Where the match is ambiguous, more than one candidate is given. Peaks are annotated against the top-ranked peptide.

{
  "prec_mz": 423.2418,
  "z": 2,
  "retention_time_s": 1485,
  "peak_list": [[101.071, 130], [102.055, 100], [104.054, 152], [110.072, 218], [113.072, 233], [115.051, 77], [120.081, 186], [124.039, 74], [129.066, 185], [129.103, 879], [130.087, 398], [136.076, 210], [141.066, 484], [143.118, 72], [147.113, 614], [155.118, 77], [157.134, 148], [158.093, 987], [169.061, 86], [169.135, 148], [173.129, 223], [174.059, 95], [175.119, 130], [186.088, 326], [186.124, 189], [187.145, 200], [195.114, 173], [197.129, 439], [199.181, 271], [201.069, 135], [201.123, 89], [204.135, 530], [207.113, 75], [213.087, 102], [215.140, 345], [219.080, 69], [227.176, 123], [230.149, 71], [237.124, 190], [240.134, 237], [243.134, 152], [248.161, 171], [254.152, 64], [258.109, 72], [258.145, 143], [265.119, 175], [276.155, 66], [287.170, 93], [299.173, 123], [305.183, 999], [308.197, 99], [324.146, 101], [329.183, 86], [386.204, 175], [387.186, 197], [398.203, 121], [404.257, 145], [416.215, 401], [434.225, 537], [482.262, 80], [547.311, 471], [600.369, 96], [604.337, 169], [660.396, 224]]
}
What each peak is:
y1	147.113
y2	204.135
y3	305.183
y4	434.225
y5	547.311
y6	660.396
b2	186.088
b3	299.173
y1-H2O	129.103
y1-NH3	130.087
y2-H2O	186.124
y3-H2O	287.170
y4-H2O	416.215
b2-NH3	169.061
a2	158.093
int(LI-CO)	199.181
int(IE-CO)	215.140
int(LI)	227.176
int(IE)	243.134
immonium E	102.055
Suggested sequence: NALIETGK
Probability correct: 0.98
Next best: none found
Chemical formula: C36H64N10O13 | Error: +4.3 ppm | Intensity explained: 54% | Bond coverage: 6 of 7 | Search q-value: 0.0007 | Protein match: Serine--tRNA ligase (serS, A0AA87TG11) | Protein positions: 68-75 | Measured neutral mass: 844.469 Da | Order not shown by the fragments: N1-A2

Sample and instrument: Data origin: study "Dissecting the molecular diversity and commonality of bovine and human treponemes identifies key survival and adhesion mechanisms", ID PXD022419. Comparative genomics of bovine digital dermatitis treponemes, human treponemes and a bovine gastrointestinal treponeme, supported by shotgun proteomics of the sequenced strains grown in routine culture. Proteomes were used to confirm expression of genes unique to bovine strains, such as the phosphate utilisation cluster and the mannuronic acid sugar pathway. For digestion, trypsin was used. The instrument in this experiment was Q Exactive.